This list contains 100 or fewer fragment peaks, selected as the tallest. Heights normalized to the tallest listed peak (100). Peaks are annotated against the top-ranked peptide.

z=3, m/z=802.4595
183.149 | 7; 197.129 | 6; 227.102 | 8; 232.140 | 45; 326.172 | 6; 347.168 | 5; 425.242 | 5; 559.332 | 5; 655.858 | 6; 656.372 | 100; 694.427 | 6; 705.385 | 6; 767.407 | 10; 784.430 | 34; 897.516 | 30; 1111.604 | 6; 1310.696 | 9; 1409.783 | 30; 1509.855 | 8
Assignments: 656.37 [y(6)]; 232.14 [y(2)]; 784.43 [y(7)]; 1409.78 [b(13)]; 897.52 [y(8)]; 767.41 [y(7)-NH3]; 227.10 [internal PE]; 694.43 [b(6)]; 1111.60 [y(10)]; 705.39 [b(13)++]; 197.13 [b(2)]; 326.17 [b(3)]; 347.17 [y(3)]; 425.24 [b(4)]
ID: VPEVLRPYLGGLDVIQPLVDGR - 0.99
Modified residues: none
Precursor error: +3.7 ppm
Matched intensity: 89%
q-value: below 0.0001
From protein: Serine--tRNA ligase (serS, A0AAD3X2E1)
Position in protein: 414-435
Precursor neutral mass: 2404.357 Da

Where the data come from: Sample organism: Microbacterium sp. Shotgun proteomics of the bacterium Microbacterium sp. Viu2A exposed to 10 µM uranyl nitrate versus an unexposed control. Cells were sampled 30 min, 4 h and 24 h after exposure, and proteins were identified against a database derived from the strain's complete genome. The sample: strain: Viu2A. Proteins were cut into peptides with trypsin. Acquisition instrument: Q Exactive HF.